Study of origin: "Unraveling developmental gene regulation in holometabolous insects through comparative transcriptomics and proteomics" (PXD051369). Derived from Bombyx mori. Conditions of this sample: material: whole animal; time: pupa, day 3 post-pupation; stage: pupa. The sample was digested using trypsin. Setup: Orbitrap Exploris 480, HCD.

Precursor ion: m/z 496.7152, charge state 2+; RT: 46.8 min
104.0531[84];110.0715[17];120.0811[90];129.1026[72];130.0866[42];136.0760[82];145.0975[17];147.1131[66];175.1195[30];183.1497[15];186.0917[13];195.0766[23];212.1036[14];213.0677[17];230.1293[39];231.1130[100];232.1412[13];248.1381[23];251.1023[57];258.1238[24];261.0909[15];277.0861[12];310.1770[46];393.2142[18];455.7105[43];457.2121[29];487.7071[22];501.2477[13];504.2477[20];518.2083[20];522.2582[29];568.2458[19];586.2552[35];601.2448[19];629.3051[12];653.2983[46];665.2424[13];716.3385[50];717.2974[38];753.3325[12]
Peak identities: immonium F = 120.0811, immonium M = 104.0531, immonium Y = 136.0760, y1-H2O = 129.1026, y1 = 147.1131, y5-CH4SO = 653.2983, y2 = 310.1770, y1-NH3 = 130.0866, y5 = 717.2974, y4 = 586.2552, y3 = 457.2121, y4-CH4SO = 522.2582, b2-H2O = 258.1238, a2 = 248.1381, prec-H2O++ = 487.7071, b4-H2O = 518.2083, y4-H2O = 568.2458, y3-CH4SO = 393.2142, ME internal = 261.0909, b5-H2O = 665.2424, EM[+15.9949] internal = 277.0861
First choice: QFMEM[+15.9949]YK
Certainty: confident
Mods: oxidation on M5
Chemical formula: C44H65N9O13S2
Matched intensity: 61%
Neutral mass: 991.416 Da
Order not fixed by the main ion series: Q1-F2